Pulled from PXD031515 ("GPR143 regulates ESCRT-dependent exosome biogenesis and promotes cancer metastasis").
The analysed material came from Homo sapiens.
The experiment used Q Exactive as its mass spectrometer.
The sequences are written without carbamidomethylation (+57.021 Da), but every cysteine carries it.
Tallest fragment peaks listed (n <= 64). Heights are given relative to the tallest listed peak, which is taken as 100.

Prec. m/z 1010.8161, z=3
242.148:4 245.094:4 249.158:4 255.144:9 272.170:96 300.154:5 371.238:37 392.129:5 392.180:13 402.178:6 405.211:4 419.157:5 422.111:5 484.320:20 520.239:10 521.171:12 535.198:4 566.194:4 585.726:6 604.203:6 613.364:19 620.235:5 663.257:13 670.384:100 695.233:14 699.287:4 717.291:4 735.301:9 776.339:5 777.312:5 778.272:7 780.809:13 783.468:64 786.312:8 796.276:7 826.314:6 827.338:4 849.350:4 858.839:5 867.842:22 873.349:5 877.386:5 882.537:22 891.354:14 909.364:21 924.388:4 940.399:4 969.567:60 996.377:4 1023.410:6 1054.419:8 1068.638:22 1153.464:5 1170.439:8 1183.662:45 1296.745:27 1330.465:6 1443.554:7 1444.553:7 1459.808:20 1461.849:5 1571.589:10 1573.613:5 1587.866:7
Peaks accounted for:
242.15	internal LQ
245.09	internal PM(ox)
255.14	y2-NH3
272.17	y2
300.15	internal LGE
371.24	y3
392.13	internal PM(ox)M(ox)
392.18	internal YLD
402.18	internal CLQ
405.21	internal LQY
419.16	b4
422.11	internal NM(ox)C
484.32	y4
520.24	internal QYLD
521.17	internal PM(ox)M(ox)E
535.20	internal INM(ox)C
566.19	b5
613.36	y5
670.38	y6
695.23	b6
735.30	internal PM(ox)M(ox)ETI
778.27	b7-H2O
783.47	y7
796.28	b7
882.54	y8
891.35	b8-H2O
909.36	b8
969.57	y9
1023.41	b9
1068.64	y10
1170.44	b10
1183.66	y11
1296.75	y12
1330.47	b11
1443.55	b12
1444.55	b12 iso1
1459.81	y13
1587.87	y14
Potential peptides:
1) SSPM(ox)M(ox)ETINM(ox)CLQYLDVSVLGELVPR (99%)
Modifications: oxidation on M4, oxidation on M5 and oxidation on M10
Elemental formula: C128H212N32O44S4
Order not shown by the fragments: S1-M4, P25-R26